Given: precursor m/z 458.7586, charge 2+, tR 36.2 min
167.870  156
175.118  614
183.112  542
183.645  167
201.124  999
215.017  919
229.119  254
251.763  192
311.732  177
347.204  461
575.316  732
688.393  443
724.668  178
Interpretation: EVLDLTAR
Probability: 0.98
PTMs: none; Error: +0.1 ppm; Intensity explained: 60%; Bond coverage: 4 of 7; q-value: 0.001; Source protein: Deazaflavin-dependent nitroreductase (ddn, P9WP15); Location: 105-112; Observed mass: 915.503 Da; Order not shown by the fragments: E1-V2, D4-L5, T6-A7
Marked peaks: [(175.12, "y1"), (201.12, "a2"), (229.12, "b2"), (347.20, "y3"), (575.32, "y5"), (688.39, "y6")]

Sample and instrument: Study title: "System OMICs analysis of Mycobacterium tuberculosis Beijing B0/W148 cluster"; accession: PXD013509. The sample was taken from Mycobacterium tuberculosis. Cells grown statically in Middlebrook 7H9 with OADC, bead-beating lysis, SDS/DTT, 1D SDS-PAGE, in-gel trypsin digestion (fractionated or total load), C18 cleanup; nano-LC C18 with Q Exactive HF, data-dependent top-25 HCD. Recorded for this sample: material: cells; medium: Middlebrook 7H9 with OADC; extract: whole-cell lysate, in-gel trypsin digest. Peptides were generated by digestion with trypsin.